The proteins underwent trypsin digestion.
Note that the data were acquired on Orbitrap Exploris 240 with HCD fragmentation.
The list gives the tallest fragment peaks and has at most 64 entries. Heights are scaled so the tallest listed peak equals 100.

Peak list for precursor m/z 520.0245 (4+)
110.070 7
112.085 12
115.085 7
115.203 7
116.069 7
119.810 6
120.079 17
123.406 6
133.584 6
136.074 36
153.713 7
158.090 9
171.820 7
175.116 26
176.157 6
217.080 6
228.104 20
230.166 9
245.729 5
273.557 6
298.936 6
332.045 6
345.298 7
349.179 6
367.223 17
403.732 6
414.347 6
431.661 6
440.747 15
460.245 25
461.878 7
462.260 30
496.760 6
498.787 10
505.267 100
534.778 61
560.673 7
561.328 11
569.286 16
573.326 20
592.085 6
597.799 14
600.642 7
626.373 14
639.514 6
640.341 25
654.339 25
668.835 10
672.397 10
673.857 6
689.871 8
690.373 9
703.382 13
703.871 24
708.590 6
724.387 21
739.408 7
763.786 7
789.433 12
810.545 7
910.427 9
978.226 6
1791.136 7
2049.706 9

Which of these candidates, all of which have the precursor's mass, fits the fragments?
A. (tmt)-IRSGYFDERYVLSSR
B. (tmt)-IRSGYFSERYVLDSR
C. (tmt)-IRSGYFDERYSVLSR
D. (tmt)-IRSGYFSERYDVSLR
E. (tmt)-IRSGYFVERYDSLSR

Option A, (tmt)-IRSGYFDERYVLSSR. Matched b and y ions by option: 8 for A, 1 for B, 6 for C, 1 for D and 2 for E.

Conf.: very high, 99%
Ions assigned: 112.085 is immonium R-NH3 | 120.079 is immonium F | 136.074 is immonium Y | 158.090 is y1-NH3+ | 175.116 is y1+ | 230.166 is whole tag | 349.179 is y3+ | 403.732 is b5++ | 440.747 is y7++ | 462.260 is y4+ | 505.267 is y8++ | 534.778 is b7++ | 561.328 is y5+ | 626.373 is b4-NH3+ | 668.835 is b9-NH3++ | 724.387 is y6+ | 789.433 is b5-NH3+